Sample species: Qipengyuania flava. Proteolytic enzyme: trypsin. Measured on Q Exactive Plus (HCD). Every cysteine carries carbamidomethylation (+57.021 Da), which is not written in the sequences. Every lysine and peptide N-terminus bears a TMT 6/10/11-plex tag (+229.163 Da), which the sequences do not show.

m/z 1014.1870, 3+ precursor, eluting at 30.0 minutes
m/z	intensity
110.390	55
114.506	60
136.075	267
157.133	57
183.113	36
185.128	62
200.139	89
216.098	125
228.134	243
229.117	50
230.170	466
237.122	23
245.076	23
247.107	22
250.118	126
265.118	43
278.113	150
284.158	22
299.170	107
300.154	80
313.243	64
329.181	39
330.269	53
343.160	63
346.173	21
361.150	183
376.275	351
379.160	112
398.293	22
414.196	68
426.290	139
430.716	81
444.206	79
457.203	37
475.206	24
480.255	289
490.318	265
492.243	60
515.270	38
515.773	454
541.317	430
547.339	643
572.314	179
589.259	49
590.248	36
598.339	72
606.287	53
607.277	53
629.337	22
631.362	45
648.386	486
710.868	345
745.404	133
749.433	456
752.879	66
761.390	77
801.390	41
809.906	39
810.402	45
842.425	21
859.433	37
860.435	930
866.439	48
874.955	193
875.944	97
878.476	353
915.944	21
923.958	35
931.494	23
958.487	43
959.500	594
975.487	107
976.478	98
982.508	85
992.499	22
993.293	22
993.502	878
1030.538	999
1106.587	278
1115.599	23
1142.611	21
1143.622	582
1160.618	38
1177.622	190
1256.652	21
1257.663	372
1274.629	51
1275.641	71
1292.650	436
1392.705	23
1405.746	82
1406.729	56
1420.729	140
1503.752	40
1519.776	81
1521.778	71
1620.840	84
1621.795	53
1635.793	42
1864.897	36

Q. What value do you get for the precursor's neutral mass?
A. Applying (m/z − 1.00728) × 3 yields 3039.539 Da.

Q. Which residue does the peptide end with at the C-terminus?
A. Lysine, written K.

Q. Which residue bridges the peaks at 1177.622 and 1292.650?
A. The distance between the peaks is 115.028, which fits the residue mass of aspartate (D), 115.027.

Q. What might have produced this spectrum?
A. PVDGFDVALNYTNIDAIDETTGNK
Posterior probability: 0.99

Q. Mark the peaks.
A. imm. Y 136.075; internal AL-CO 157.133; internal AL 185.128; internal LN-CO 200.139; internal TN 216.098; internal LN 228.134; internal ID 229.117; cleaved tag 230.170; internal YT-CO 237.122; internal DE 245.076; internal YT-H2O 247.107; internal NY-CO 250.118; internal YT 265.118; internal NY 278.113; internal ALN 299.170; internal IDA 300.154; internal TNI 329.181; internal NID 343.160; internal NYT-H2O 361.150; y1 376.275; internal NYT 379.160; a2 398.293; internal NIDA 414.196; b2 426.290; internal TNID 444.206; y2 490.318; internal LNYT 492.243; b3 541.317; y3 547.339; b4 598.339; y4-NH3 631.362; y4 648.386; b5 745.404; y5 749.433; b6-H2O 842.425; b6 860.435; y6 878.476; b7 959.500; y7-H2O 975.487; y7-NH3 976.478; y7 993.502; b8 1030.538; y8 1106.587; b9 1143.622; y9 1177.622; b10 1257.663; y10-H2O 1274.629; y10-H2O isotope 1275.641; y10 1292.650; b11 1420.729; b12-H2O 1503.752; y12 1519.776; b12 1521.778

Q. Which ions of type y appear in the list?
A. y1, y2, y3, y4, y5, y6, y7, y8, y9, y10 and y12.